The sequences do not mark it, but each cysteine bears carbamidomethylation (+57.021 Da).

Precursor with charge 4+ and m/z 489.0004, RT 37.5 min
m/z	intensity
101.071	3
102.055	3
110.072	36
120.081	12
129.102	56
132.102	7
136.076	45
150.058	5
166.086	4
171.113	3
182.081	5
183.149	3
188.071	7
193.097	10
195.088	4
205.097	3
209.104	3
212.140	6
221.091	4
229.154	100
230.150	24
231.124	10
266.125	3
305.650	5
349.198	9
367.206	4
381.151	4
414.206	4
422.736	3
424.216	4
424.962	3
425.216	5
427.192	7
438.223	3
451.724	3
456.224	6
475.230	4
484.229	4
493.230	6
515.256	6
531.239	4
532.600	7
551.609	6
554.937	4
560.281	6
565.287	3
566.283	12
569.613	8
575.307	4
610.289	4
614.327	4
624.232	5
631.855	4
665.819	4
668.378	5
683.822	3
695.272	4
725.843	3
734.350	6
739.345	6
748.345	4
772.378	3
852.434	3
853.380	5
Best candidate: TKHGADQDAHTKLGYTPL
Confidence: very likely
Modifications: none; Chemical formula: C85H133N25O28; Calculated mass: 1951.9752 Da; Explained intensity: 52%; Cleavages seen: 7 of 17; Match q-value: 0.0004; Source protein: Ankyrin-2 (ANK2, Q01484)
Explained peaks: 229.15 [y2] | 136.08 [immonium Y] | 110.07 [immonium H] | 230.15 [b2] | 193.10 [int(GY-CO)] | 349.20 [b3-H2O] | 427.19 [b8²⁺] | 132.10 [y1] | 212.14 [b2-H2O] | 853.38 [b8] | 305.65 [b6²⁺] | 531.24 [b10²⁺] | 381.15 [int(HGAD)] | 367.21 [b3] | 221.09 [int(GY)] | 195.09 [int(HG)] | 610.29 [b6] | 209.10 [int(AH)] | 171.11 [int(LG)] | 101.07 [immonium Q] | 266.13 [int(HGA)]

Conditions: Biological source: Homo sapiens. Proteolytic enzyme: chymotrypsin. Recorded with HCD fragmentation (instrument: Q Exactive Plus).